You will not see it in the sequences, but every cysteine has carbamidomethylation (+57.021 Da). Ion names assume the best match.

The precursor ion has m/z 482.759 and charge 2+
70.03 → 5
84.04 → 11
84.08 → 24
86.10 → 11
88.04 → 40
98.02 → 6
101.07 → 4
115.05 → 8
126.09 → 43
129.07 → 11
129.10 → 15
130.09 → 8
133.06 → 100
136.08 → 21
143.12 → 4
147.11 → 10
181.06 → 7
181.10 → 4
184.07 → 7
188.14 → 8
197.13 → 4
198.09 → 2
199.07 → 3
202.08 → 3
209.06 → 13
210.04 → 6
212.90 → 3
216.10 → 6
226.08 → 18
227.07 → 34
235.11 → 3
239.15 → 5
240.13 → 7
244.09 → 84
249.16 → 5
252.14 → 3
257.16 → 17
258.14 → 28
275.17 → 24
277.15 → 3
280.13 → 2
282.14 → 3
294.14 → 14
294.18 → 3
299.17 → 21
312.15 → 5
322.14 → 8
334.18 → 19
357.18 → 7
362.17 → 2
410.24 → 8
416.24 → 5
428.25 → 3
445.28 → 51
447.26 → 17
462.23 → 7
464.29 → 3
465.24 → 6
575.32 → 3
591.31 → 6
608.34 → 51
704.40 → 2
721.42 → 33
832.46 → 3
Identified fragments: 147.11 -> y1 +K, 275.17 -> y2 +Q, 445.28 -> y3 +K[Acetyl], 608.34 -> y4 +Y, 721.42 -> y5 +L, 244.09 -> b2 +DQ, 357.18 -> b3 +L, 129.10 -> y1-H2O, 130.09 -> y1-NH3, 257.16 -> y2-H2O, 258.14 -> y2-NH3, 428.25 -> y3-NH3, 591.31 -> y4-NH3, 704.40 -> y5-NH3, 832.46 -> y6-NH3, 226.08 -> b2-H2O, 227.07 -> b2-NH3, 88.04 -> a1, 216.10 -> a2, 249.16 -> int LY-CO, 277.15 -> int LY, 299.17 -> int K[Acetyl]Q, 334.18 -> int YK[Acetyl], 447.26 -> int LYK[Acetyl], 462.23 -> int YK[Acetyl]Q, 575.32 -> int QLYK[Acetyl], 84.04 -> Q-NH3 immonium, 84.08 -> K-NH3 immonium, 86.10 -> L/I immonium, 101.07 -> Q immonium, 126.09 -> K(ac)-NH3 immonium, 136.08 -> Y immonium, 143.12 -> K(ac) immonium
Candidates, best first:
- DQLYK[Acetyl]QK (confidence 0.99)
Chemical formula: C43H69N11O14 | Cleavages seen: 5 of 6 | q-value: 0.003 | Precursor neutral mass: 963.503 Da | Termini: one end was not made by the enzyme | Residues the ladder does not order: D1-Q2

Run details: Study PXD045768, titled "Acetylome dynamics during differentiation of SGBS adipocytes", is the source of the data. The specimen is from Homo sapiens. The digestion used trypsin. Which instrument? Q Exactive HF.